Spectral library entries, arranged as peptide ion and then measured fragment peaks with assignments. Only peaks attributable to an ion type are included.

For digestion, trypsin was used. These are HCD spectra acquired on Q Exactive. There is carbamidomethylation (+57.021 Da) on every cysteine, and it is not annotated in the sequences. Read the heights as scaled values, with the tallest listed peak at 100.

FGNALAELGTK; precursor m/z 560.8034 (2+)
84.045 4 immonium E-18
84.081 6 immonium K-17
86.097 41 immonium L/I
87.056 15 immonium N
120.081 100 immonium F
129.102 12 y1-18
130.086 5 y1-17
147.113 9 y1
157.134 4 internal AL-28
158.092 7 internal NA-28
172.071 4 internal GN
177.102 8 a2
185.129 4 internal AL
186.087 4 internal NA
201.087 5 internal AE
205.097 15 b2
243.109 4 internal GNA
248.160 4 y2
299.171 3 internal NAL
305.181 13 y3
314.171 6 internal LAE
319.140 17 b3
371.193 3 internal AELG
385.206 3 internal ALAE
390.176 5 b4
418.265 20 y4
529.293 5 y5-18
547.306 11 y5
618.345 32 y6
731.421 24 y7
802.464 9 y8
916.499 5 y9
973.528 9 y10
Chance of being right: 0.99

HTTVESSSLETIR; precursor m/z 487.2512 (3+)
102.055 52 immonium E
110.072 53 immonium H
112.087 8 immonium R-17
158.092 14 y1-17
173.128 28 internal TV-28
175.119 75 y1
187.144 10 internal TI-28
197.129 8 internal TI-18
201.123 12 internal TV
215.139 9 internal TI
221.103 8 b2-18
239.114 35 b2
271.177 10 y2-17
288.201 12 y2
322.150 10 b3-18
340.161 10 b3
389.251 52 y3
421.219 25 b4-18
439.230 43 b4
500.284 17 y4-18
518.293 100 y4
550.260 11 b5-18
568.272 32 b5
631.378 43 y5
637.290 17 b6-18
655.299 9 b6
718.409 37 y6
724.324 12 b7-18
805.439 13 y7
892.468 11 y8
Chance of being right: 0.99

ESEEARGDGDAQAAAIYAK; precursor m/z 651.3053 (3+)
136.075 35 immonium Y
143.082 14 internal AA
147.112 31 y1
157.134 9 internal AI-28
185.128 9 internal AI
189.086 16 a2
199.071 19 b2-18
200.103 8 internal AQ
200.139 7 y2-18
201.123 7 y2-17
214.117 18 internal AAA
217.081 10 b2
218.150 38 y2
256.166 8 internal AAI
327.203 14 internal AAAI
328.114 15 b3-18
348.191 11 internal AIY
381.212 61 y3
457.156 13 b4-18
494.296 20 y4
565.332 21 y5
636.373 36 y6
707.408 46 y7
818.442 18 y8-17
856.334 14 b8-18
1028.389 100 b10-18
1046.404 38 b10
1099.426 23 b11-18
1117.440 22 b11
Chance of being right: 0.99

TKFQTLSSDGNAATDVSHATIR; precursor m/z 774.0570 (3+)
175.119 54 y1
212.140 25 b2-18
215.139 81 internal TL
230.150 60 b2
276.133 32 internal FQ
299.177 18 y5^2
377.221 35 b3
389.251 20 y3
460.284 23 y4
535.783 21 y10^2
597.344 33 y5
684.383 100 y6
783.445 69 y7
898.472 66 y8
999.526 95 y9
1070.557 82 y10
1141.591 29 y11
1142.601 30 y11 13C
Chance of being right: 0.99